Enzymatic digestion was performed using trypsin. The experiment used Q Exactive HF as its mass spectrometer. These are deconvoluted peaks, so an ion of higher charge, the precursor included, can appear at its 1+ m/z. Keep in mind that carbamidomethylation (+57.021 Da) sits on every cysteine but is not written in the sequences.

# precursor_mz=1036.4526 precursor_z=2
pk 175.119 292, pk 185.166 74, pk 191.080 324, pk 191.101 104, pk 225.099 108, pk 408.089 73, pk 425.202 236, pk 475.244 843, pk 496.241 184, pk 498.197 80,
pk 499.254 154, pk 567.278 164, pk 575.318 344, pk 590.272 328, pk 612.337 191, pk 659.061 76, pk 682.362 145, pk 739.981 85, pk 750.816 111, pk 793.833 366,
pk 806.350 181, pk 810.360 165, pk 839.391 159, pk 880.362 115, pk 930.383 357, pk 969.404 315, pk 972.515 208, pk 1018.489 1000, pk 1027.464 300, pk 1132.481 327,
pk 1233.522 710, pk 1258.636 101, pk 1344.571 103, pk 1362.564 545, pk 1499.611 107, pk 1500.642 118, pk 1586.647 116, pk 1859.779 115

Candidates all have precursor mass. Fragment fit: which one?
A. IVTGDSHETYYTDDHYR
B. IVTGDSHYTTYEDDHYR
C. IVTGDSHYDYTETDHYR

A; IVTGDSHETYYTDDHYR.

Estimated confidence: very strong
Peaks accounted for: 475.244 = y3 | 1233.522 = y9 | 1362.564 = y10 | 793.833 = y12^2+ | 930.383 = y15^2+ | 590.272 = y4 | 1132.481 = y8 | 969.404 = y7 | 1027.464 = precursor-H2O^2+ | 175.119 = y1 | 806.350 = y6 | 839.391 = b8 | 1586.647 = y12 | 1859.779 = y15 | 225.099 = SH internal | 1499.611 = y11 | 1344.571 = y10-H2O | 185.166 = a2